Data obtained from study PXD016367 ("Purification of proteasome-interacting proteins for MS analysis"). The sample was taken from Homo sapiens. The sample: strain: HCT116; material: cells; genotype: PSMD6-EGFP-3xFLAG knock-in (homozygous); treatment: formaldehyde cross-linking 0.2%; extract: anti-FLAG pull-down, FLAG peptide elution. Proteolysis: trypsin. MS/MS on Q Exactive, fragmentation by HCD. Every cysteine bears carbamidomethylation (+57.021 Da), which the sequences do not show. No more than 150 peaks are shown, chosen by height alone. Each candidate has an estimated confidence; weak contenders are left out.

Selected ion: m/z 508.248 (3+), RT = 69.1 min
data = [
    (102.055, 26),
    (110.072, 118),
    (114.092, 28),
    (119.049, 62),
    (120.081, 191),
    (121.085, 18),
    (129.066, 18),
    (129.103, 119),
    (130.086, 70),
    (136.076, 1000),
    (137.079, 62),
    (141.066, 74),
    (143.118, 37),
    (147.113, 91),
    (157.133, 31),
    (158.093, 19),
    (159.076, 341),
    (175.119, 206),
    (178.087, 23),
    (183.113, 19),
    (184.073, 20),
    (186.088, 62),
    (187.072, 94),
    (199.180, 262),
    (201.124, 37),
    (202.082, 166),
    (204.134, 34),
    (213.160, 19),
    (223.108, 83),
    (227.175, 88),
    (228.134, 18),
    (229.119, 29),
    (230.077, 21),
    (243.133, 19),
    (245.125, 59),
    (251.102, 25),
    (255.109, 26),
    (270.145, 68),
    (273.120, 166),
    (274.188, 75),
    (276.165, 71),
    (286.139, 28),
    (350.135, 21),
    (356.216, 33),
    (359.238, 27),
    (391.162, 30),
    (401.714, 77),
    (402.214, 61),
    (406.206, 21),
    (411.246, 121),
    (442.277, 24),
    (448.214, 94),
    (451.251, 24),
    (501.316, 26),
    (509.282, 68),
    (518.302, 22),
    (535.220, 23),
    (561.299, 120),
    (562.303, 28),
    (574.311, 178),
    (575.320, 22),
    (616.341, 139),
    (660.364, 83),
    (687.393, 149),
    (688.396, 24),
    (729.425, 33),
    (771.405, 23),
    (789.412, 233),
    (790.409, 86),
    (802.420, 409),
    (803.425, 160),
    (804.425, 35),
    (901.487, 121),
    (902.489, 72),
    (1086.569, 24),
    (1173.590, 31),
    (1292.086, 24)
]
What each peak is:
* 136.076 = imm(Y)
* 802.420 = y6
* 159.076 = a2
* 175.119 = y1
* 574.311 = y4
* 202.082 = int SGG
* 273.120 = int SGGA
* 803.425 = y6 M+1
* 687.393 = y5
* 901.487 = y7
* 411.246 = y3
* 110.072 = imm(H)
* 187.072 = b2
* 223.108 = int YS-28
* 401.714 = y6^2
* 274.188 = y2
* 902.489 = y7 M+1
* 137.079 = imm(Y) M+1
* 186.088 = int GGA
* 402.214 = y6^2 M+1
* 201.124 = int N[Deamidated]L-28
* 804.425 = y6 M+2
* 229.119 = int N[Deamidated]L
* 286.139 = int AVN[Deamidated]
* 251.102 = int YS
* 688.396 = y5 M+1
* 1086.569 = y10
* 451.251 = y7^2
* 575.320 = y4 M+1
* 350.135 = b3
* 184.073 = int SGG-18
* 158.093 = y1-17
* 129.066 = int GA
* 228.134 = int GAV
Sequences that fit:
1) DAYSGGAVN[Deamidated]LYHVR - 0.99
Modified residues: deamidation on N9 | Formula: C67H99N19O22 | Bond coverage: 10 of 13 | Taxon: Homo sapiens | Precursor neutral mass: 1521.722 Da | Order not shown by the fragments: D1-A2, G5-A7